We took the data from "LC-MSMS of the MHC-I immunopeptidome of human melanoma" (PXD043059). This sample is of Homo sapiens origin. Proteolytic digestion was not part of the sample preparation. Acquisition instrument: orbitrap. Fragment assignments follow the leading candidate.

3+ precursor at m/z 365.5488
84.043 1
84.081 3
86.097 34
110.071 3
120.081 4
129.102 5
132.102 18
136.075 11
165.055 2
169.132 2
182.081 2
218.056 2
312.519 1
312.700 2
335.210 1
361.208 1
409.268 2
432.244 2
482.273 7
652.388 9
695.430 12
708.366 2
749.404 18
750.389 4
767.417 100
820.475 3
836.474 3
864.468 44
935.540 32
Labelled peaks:
  84.043 immonium E-H2O
  86.097 immonium L/I
  132.102 y1
  409.268 b3-NH3
  482.273 b8++
  652.388 b5
  749.404 b6-H2O
  750.389 b6-NH3
  767.417 b6
  836.474 a7
  864.468 b7
Top hit: RLRPEDPVL
Probability: 98%
Elemental formula: C48H83N15O14 | Monoisotopic mass: 1093.6244 Da | Precursor mass error: +0.2 ppm | Matched intensity: 73% | Protein match: Gem-associated protein 5 (GEMIN5, Q8TEQ6) | Species: Homo sapiens | Measured neutral mass: 1093.625 Da | Order not fixed by the main ion series: R1-E5